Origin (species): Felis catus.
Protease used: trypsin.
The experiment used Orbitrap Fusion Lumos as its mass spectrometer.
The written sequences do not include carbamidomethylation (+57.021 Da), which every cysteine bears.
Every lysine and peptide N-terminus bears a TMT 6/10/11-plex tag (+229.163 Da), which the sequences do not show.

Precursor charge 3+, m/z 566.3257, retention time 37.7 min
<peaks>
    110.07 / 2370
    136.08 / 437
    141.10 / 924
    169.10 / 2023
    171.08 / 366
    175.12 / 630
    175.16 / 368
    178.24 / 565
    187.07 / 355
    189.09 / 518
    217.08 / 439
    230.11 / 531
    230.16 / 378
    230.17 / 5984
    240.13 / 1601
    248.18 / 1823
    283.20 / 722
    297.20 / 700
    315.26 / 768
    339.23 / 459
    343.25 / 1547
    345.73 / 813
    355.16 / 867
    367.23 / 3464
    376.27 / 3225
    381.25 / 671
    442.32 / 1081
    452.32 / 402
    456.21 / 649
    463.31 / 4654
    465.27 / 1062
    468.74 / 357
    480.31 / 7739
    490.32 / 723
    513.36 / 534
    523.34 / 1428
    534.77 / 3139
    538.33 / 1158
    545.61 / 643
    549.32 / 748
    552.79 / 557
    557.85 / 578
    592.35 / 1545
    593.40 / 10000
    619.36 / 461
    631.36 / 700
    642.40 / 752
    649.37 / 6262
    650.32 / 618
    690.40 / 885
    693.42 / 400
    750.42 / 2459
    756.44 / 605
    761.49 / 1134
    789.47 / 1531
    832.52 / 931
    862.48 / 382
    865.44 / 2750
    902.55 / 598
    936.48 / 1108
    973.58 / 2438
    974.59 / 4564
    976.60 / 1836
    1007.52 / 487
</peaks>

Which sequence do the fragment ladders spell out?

Precursor neutral mass is 1695.955 Da (m/z 566.3257, charge state 3+).

With water plus a proton (19.018) as the starting point, the y ladder from the C-terminus reads:
y1 376.27: +357.25 = K(+229.16)
y2 463.31: +87.04 = S
y3 592.35: +129.04 = E
y4 649.37: +57.02 = G
y5 750.42: +101.05 = T
y6 865.44: +115.02 = perhaps D
y7 936.48: +71.04 = A
y8 1007.52: +71.04 = A
Whole peptide (MH+) minus the last y ion: 689.44 = an open gap

b ladder, read from the N-terminal end, beginning with a proton (1.007):
b1 367.23: +366.22 = H with the terminal +229.16
b2 480.31: +113.08 = L/I
b3 593.40: +113.09 = L/I
b5 761.49: +168.09 = a gap, perhaps A + P
b6 832.52: +71.03 = A

The complement of y 1007.52 lies 97.05 from b 593.40: P

Sequence with mass gaps: HLLPAA[115.02]TGESK. Each L may be isoleucine.

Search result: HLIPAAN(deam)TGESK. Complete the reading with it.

Gap 115.02 -> N(deam) (115.027)
Peptide mass: 1695.956 Da (calculated).

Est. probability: 0.99
Assigned peaks: 110.07 (imm. H), 141.10 (internal PA-CO), 169.10 (internal PA), 187.07 (internal AN(deam)), 189.09 (internal N(deam)T-CO), 217.08 (internal N(deam)T), 230.17 (cleaved tag), 240.13 (internal PAA), 297.20 (b3²⁺), 339.23 (a1), 345.73 (b4²⁺), 355.16 (internal PAAN(deam)), 367.23 (b1), 376.27 (y1), 381.25 (b5²⁺), 452.32 (a2), 456.21 (internal PAAN(deam)T), 463.31 (y2), 465.27 (b7-H2O²⁺), 468.74 (y7²⁺), 480.31 (b2), 552.79 (y9²⁺), 592.35 (y3), 593.40 (b3), 631.36 (y4-H2O), 649.37 (y4), 750.42 (y5), 761.49 (b5), 832.52 (b6), 865.44 (y6), 936.48 (y7), 1007.52 (y8)